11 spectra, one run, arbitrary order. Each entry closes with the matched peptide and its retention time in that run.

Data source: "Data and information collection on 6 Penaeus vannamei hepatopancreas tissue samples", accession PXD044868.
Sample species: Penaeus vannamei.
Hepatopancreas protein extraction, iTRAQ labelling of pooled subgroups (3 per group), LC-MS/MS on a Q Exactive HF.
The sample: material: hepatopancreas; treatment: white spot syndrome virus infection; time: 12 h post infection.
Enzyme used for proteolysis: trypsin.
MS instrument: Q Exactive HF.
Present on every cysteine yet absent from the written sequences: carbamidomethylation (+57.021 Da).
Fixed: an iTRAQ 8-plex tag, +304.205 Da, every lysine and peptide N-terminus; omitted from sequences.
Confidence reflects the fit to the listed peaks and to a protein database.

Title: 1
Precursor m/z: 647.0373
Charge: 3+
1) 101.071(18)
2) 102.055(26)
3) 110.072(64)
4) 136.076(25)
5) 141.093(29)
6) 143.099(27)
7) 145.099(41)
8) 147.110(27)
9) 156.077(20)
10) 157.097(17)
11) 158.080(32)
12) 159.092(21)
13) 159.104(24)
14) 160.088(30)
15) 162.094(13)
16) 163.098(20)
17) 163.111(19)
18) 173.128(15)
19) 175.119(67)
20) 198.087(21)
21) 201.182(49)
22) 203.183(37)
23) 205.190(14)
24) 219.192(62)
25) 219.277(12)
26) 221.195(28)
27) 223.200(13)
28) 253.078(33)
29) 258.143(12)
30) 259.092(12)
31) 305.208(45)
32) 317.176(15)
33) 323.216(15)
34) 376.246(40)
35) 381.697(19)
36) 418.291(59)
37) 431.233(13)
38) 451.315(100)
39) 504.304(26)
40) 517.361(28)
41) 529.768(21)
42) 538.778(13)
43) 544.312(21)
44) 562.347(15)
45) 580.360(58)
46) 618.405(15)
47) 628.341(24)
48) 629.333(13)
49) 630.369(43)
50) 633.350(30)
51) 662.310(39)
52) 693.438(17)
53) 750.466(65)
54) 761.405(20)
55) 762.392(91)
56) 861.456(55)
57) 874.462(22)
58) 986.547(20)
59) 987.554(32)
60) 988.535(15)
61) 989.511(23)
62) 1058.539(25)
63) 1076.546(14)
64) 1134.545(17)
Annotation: {"451.315": "y1 +K", "580.360": "y2 +E", "693.438": "y3 +L", "750.466": "y4 +G", "376.246": "b1 +A", "504.304": "b2 +Q", "633.350": "b3 +E", "762.392": "b4 +E", "861.456": "b5 +V", "989.511": "b6 +Q", "1076.546": "b7 +S", "562.347": "y2-H2O", "1058.539": "b7-H2O", "258.143": "internal SLG", "101.071": "Q immonium", "102.055": "E immonium", "305.208": "tag ion"}
Ranking:
#1 AQEEVQSLGLEK (prob. 99%)
RT (min): 39.1

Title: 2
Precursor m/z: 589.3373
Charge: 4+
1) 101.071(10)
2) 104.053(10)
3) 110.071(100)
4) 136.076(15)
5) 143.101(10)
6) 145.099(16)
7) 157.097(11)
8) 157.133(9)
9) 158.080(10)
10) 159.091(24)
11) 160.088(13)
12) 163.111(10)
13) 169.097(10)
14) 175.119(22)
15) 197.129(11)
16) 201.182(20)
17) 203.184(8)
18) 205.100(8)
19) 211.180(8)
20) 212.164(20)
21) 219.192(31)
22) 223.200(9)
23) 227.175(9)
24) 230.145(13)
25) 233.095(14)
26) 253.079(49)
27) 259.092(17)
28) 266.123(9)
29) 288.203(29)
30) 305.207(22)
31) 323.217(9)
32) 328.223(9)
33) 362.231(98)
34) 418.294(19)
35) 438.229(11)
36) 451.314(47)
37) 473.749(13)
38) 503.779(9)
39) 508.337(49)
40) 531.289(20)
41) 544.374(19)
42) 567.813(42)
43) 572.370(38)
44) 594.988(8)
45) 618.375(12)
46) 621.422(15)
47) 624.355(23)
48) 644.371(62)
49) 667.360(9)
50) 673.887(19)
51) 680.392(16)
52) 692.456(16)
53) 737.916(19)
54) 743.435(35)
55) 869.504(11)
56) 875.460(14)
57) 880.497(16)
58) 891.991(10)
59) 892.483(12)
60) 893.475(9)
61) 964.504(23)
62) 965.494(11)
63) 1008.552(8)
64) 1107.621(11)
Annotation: {"175.119": "y1 +R", "288.203": "y2 +I", "531.289": "y4 +NE", "644.371": "y5 +L", "743.435": "y6 +V", "880.497": "y7 +H", "1008.552": "y8 +Q", "1107.621": "y9 +V", "891.991": "y15²⁺", "594.988": "y15³⁺", "362.231": "b1 +G", "572.370": "b3 +PL", "869.504": "b6 +PAE", "503.779": "b7²⁺ +H", "567.813": "b8²⁺ +Q", "624.355": "b9²⁺ +I", "673.887": "b10²⁺ +V", "737.916": "b11²⁺ +Q", "544.374": "a3", "169.097": "internal PA", "266.123": "internal HQ", "101.071": "Q immonium", "110.071": "H immonium"}
Ranking:
#1 GPLPAEHQIVQHVLNEIR (prob. 99%)
RT (min): 50.3

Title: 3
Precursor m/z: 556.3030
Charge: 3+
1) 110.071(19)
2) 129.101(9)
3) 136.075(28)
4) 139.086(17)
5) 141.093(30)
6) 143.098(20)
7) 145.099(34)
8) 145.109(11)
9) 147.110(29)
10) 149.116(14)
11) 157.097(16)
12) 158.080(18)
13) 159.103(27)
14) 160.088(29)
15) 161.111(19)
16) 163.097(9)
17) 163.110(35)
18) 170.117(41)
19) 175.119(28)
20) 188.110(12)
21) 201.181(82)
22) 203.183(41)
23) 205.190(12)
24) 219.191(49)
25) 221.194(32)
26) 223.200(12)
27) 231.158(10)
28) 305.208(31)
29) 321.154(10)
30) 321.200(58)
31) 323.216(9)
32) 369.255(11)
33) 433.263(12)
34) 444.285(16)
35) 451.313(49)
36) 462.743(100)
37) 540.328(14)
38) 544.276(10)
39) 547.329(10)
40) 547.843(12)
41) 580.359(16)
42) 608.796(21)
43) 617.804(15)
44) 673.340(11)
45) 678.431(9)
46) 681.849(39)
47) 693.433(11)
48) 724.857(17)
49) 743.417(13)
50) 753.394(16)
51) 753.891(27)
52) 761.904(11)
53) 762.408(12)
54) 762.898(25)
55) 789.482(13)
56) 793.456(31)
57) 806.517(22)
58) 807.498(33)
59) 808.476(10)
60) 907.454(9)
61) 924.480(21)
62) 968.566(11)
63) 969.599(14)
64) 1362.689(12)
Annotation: {"451.313": "y1 +K", "580.359": "y2 +E", "743.417": "y3 +Y", "231.158": "b1²⁺ +R", "924.480": "b5", "462.743": "b5²⁺", "544.276": "b6²⁺ +Y", "608.796": "b7²⁺ +E", "907.454": "b5-NH3", "136.075": "Y immonium"}
Ranking:
#1 RYQGDYEK (prob. 98%)
RT (min): 20.2

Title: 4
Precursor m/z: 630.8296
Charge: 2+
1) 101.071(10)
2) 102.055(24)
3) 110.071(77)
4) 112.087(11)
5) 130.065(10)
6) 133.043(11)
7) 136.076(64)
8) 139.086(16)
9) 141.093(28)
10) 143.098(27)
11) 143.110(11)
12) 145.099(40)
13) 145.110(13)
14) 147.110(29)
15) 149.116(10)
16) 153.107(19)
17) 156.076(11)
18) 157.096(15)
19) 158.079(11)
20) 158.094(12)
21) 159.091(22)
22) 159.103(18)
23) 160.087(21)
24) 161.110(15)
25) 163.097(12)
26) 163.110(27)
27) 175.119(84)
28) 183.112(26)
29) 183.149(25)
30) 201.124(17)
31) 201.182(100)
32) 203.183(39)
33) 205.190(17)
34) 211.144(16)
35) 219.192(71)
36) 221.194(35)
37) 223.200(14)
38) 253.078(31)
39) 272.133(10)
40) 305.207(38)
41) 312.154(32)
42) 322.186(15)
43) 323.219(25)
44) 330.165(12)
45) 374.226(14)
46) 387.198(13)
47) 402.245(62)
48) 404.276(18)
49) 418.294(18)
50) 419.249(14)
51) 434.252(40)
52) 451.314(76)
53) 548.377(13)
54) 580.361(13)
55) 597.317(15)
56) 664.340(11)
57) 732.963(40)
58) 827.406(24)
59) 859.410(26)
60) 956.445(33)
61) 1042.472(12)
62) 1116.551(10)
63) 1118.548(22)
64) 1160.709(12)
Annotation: {"175.119": "y1 +R", "402.245": "y3 +LN", "664.340": "y5 +FD", "827.406": "y6 +Y", "434.252": "b1 +E", "597.317": "b2 +Y", "859.410": "b4 +FD", "158.094": "y1-NH3", "272.133": "y2-NH3", "102.055": "E immonium", "112.087": "R-NH3 immonium", "136.076": "Y immonium"}
Ranking:
#1 EYFDLNR (prob. 90%)
RT (min): 36.4

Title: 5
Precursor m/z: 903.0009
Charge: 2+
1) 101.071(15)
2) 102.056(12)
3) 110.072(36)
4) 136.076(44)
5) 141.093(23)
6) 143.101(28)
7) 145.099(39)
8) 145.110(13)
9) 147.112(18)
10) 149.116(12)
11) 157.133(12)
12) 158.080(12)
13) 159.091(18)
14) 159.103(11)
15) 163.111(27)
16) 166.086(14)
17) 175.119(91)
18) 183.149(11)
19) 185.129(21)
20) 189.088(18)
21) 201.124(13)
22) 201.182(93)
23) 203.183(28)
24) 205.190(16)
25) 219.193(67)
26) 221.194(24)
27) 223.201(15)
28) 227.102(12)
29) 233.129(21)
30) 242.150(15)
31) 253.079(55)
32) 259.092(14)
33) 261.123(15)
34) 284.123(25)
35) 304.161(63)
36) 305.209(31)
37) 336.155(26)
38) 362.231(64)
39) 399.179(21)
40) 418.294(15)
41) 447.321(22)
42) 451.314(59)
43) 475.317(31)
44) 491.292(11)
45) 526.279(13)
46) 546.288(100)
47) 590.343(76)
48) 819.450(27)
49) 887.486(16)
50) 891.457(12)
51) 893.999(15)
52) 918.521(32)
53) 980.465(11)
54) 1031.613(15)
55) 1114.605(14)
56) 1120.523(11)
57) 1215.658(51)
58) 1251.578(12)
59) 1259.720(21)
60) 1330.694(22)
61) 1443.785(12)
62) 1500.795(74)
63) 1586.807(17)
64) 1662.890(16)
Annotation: {"175.119": "y1 +R", "304.161": "y2 +E", "546.288": "y4 +LE", "887.486": "y7 +LLD", "1114.605": "y10 +GAV", "1215.658": "y11 +T", "1330.694": "y12 +D", "1443.785": "y13 +L", "362.231": "b1 +G", "475.317": "b2 +L", "590.343": "b3 +D", "819.450": "b6 +TGA", "918.521": "b7 +V", "1031.613": "b8 +L", "1259.720": "b10 +LD", "447.321": "a2", "893.999": "precursor-H2O²⁺", "102.056": "E immonium"}
Ranking:
#1 GLDTGAVLLDLEER (prob. 99%)
RT (min): 53.3

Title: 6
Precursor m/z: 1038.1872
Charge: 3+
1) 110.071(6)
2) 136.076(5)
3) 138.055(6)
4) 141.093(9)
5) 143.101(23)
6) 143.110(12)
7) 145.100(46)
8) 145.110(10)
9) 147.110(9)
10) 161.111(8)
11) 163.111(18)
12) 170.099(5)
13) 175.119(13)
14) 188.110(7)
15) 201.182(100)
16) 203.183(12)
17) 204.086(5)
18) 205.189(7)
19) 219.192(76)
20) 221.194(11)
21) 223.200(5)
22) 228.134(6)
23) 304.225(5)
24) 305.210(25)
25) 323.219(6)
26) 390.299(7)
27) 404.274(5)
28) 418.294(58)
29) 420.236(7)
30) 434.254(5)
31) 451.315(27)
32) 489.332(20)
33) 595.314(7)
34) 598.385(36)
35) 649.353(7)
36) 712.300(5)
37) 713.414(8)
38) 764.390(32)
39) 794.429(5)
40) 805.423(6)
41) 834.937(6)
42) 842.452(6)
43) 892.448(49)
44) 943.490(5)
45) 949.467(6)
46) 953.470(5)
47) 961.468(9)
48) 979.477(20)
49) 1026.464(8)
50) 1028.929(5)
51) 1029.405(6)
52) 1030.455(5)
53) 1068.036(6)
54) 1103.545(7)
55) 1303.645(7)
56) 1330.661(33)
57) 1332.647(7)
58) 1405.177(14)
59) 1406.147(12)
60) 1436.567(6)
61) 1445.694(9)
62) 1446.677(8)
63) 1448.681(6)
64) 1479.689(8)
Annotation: {"451.315": "y1 +K", "598.385": "y2 +F", "713.414": "y3 +D", "842.452": "y4 +E", "943.490": "y5 +T", "1103.545": "y6 +C", "1330.661": "y9 +GGL", "418.294": "b1 +L", "489.332": "b2 +A", "649.353": "b3 +C", "764.390": "b4 +D", "892.448": "b5 +Q", "979.477": "b6 +S", "834.937": "b9²⁺ +PCK", "961.468": "b6-H2O", "390.299": "a1", "228.134": "internal GGL", "305.210": "tag ion"}
Ranking:
#1 LACDQSPCKNGGLCTEDFK (prob. 99%)
RT (min): 35.2

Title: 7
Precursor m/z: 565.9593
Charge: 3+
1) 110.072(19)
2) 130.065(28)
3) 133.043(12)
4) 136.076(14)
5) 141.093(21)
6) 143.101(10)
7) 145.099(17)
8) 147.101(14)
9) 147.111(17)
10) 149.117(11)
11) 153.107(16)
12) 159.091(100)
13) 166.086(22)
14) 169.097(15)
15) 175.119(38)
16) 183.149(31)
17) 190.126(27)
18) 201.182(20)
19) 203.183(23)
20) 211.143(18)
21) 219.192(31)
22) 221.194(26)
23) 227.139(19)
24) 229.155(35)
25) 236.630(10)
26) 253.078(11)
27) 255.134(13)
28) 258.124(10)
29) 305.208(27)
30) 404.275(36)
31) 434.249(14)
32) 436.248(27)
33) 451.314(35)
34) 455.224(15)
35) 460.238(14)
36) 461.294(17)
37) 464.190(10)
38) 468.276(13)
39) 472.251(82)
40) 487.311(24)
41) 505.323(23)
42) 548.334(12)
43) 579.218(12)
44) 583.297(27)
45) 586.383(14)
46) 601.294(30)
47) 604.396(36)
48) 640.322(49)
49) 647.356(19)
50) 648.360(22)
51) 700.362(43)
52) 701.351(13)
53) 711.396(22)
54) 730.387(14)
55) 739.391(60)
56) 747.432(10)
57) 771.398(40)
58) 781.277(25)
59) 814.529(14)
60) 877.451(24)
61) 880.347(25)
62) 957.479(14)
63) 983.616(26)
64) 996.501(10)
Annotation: {"175.119": "y1 +R", "472.251": "y4 +PAE", "236.630": "y4²⁺", "601.294": "y5 +E", "700.362": "y6 +V", "771.398": "y7 +A", "957.479": "y8 +W", "468.276": "b1 +Y", "583.297": "b2 +D", "640.322": "b3 +G", "739.391": "b4 +V", "996.501": "b6 +WA", "455.224": "y4-NH3", "711.396": "a4", "136.076": "Y immonium", "159.091": "W immonium"}
Ranking:
#1 YDGVWAVEPAER (prob. 99%)
Probably co-isolated: VTVPIVSDDECR [z=3] - y3 464.190, y4 579.218, b3 604.396, y6 781.277, b5 814.529, y7 880.347
RT (min): 41.3

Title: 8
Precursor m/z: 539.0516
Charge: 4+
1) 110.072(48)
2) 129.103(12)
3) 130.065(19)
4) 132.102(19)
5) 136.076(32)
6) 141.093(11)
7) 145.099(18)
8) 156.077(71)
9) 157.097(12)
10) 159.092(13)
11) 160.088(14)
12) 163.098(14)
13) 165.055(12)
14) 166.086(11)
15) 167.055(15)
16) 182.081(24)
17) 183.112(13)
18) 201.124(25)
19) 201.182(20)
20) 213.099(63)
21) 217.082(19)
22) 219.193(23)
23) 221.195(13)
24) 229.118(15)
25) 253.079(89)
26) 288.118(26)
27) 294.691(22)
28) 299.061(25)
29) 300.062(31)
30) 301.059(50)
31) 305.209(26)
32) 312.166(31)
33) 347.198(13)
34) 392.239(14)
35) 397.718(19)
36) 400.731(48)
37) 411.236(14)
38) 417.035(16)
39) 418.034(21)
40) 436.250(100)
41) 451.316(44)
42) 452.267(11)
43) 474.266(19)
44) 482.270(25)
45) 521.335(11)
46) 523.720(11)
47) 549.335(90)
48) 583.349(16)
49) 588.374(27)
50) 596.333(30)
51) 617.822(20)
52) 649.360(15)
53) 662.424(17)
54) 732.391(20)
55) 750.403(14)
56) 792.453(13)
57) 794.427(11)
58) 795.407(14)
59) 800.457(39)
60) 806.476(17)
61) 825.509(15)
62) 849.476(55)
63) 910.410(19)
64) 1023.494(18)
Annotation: {"451.316": "y1 +K", "588.374": "y2 +H", "294.691": "y2²⁺", "800.457": "y4 +PD", "400.731": "y4²⁺", "474.266": "y5²⁺ +F", "617.822": "y8²⁺ +SEA", "436.250": "b1 +M", "549.335": "b2 +L", "662.424": "b3 +I", "806.476": "b5 +SG", "794.427": "y12-NH3²⁺", "521.335": "a2", "288.118": "internal SEA", "110.072": "H immonium"}
Ranking:
#1 MLISGLSEAFPDHK (prob. 99%)
RT (min): 50.9

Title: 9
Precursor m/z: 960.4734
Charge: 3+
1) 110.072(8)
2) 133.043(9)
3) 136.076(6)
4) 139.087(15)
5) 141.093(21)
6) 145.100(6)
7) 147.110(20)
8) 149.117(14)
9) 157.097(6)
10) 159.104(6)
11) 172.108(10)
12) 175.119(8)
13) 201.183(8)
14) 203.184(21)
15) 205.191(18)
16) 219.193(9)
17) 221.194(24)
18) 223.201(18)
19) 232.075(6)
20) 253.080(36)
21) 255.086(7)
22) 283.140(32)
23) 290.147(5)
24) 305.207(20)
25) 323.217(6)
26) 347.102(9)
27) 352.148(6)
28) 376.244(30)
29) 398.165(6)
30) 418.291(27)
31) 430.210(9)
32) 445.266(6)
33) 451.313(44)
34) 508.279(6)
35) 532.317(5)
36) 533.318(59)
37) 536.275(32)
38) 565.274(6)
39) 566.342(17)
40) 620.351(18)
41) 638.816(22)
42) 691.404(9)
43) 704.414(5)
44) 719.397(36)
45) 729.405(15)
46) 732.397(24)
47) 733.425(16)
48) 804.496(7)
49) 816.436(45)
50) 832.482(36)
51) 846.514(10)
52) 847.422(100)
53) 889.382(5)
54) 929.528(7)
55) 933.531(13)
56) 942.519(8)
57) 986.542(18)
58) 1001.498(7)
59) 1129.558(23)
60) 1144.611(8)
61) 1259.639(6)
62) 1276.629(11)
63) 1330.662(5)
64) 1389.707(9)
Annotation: {"451.313": "y1 +K", "566.342": "y2 +D", "729.405": "y3 +Y", "816.436": "y4 +S", "929.528": "y5 +I", "986.542": "y6 +G", "1144.611": "y8 +GT", "1259.639": "y9 +D", "1330.662": "y10 +A", "376.244": "b1 +A", "536.275": "b2 +C", "732.397": "b4 +PV", "847.422": "b5 +D", "1001.498": "b7 +PG", "1129.558": "b8 +Q", "1276.629": "b9 +F", "1389.707": "b10 +L", "508.279": "a2", "283.140": "internal PGQ", "347.102": "internal CAD", "398.165": "internal DPGQ", "430.210": "internal PGQF", "133.043": "C(cam) immonium", "136.076": "Y immonium"}
Ranking:
#1 ACPVDPGQFLCADGTGISYDK (prob. 99%)
RT (min): 46.9

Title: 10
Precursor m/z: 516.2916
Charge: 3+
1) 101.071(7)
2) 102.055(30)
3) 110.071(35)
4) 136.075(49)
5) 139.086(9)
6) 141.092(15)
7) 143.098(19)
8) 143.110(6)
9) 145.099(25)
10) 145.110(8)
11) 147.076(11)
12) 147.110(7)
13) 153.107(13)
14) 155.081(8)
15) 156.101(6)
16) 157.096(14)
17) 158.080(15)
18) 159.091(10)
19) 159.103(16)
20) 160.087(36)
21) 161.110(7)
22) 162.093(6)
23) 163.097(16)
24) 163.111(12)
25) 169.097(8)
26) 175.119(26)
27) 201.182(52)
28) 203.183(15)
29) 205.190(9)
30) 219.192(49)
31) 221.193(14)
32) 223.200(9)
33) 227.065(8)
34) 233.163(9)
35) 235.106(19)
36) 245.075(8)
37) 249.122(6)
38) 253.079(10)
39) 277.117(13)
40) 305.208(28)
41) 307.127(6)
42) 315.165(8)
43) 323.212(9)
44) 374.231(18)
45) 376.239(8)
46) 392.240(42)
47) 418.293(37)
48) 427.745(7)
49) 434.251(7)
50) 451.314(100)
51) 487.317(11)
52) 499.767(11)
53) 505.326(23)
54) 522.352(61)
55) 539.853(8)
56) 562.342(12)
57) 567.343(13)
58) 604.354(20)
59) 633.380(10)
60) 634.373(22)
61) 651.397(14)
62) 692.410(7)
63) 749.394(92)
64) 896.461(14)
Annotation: {"451.314": "y1 +K", "522.352": "y2 +A", "651.397": "y3 +E", "392.240": "b1 +S", "505.326": "b2 +I", "634.373": "b3 +E", "749.394": "b4 +D", "896.461": "b5 +F", "633.380": "y3-H2O", "487.317": "b2-H2O", "102.055": "E immonium", "305.208": "tag ion"}
Ranking:
#1 SIEDFEAK (prob. 99%)
RT (min): 35.4

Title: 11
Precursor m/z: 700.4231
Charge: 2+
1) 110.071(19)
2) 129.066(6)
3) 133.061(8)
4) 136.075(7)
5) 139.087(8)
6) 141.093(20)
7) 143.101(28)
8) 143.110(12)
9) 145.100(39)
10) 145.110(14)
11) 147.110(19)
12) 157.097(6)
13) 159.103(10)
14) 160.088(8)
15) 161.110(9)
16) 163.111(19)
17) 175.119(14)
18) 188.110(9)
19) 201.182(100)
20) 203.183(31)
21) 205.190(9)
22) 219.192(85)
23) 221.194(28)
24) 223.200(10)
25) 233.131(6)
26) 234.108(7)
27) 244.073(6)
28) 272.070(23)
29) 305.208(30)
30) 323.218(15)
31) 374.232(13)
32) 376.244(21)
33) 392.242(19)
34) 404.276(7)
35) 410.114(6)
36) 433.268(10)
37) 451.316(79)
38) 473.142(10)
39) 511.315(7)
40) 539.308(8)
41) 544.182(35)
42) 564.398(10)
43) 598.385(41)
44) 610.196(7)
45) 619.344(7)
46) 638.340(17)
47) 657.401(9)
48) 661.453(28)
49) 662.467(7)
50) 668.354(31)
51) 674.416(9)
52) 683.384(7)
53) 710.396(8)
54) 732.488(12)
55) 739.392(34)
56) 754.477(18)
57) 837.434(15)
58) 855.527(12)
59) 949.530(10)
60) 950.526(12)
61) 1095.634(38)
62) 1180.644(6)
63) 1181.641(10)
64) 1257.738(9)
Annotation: {"451.316": "y1 +K", "564.398": "y2 +I", "661.453": "y3 +P", "732.488": "y4 +A", "392.242": "b1 +S", "539.308": "b2 +F", "668.354": "b3 +E", "739.392": "b4 +A", "949.530": "b6 +PI", "511.315": "a2", "305.208": "tag ion", "950.526": "b6 isotope"}
Ranking:
#1 SFEAPIK (prob. 99%)
RT (min): 33.0